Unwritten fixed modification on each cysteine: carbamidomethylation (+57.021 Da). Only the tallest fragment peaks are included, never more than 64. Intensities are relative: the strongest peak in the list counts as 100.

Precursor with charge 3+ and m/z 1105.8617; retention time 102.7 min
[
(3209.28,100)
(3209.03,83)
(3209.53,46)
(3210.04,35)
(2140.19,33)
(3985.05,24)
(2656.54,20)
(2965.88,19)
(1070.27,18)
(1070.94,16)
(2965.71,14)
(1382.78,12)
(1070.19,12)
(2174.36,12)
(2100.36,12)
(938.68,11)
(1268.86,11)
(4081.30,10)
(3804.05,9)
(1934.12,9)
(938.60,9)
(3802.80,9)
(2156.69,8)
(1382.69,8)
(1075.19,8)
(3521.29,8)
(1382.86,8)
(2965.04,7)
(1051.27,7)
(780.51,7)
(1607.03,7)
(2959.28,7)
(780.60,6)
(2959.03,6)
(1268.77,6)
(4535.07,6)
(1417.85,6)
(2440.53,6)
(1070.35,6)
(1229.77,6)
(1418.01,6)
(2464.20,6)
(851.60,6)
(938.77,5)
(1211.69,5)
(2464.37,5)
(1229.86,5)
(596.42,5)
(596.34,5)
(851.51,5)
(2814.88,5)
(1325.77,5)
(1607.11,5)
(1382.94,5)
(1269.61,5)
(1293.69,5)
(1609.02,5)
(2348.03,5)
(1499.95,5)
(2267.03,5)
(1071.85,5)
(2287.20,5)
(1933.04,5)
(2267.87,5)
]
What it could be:
#1 SVCQAIAEQTQN(deam)GAFTLIGGGDSASAAINMGFK	0.65
#2 SVCQAIAEQTQ(deam)NGAFTLIGGGDSASAAINMGFK	0.10
Peak annotations, assuming the first:
596.42  y5
780.51  y7
851.60  y8
938.68  y9
1211.69  y12
1268.86  y13 or b26(2+)
1293.69  y26(2+)
1325.77  y14
1382.78  y15
1417.85  b29(2+)
1607.03  b15
1609.02  y17
1934.12  b18
2100.36  y22
2965.71  b30

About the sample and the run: Species listed for the study: Mycoplasmoides genitalium G37 and Mycoplasma mycoides subsp. capri str. GM12. Experimental condition: strain: JCVI-Syn3A; material: membrane-enriched cell fraction; genotype: synthetic minimal genome; medium: SP4 medium with 3 mg/mL maltose; time: stationary phase; extract: trypsin/Lys-C digest, C18 cleanup. The protease used was trypsin. The mass spectrometer was LTQ Orbitrap Velos Pro. Expect fragment mass errors of up to 0.5 m/z.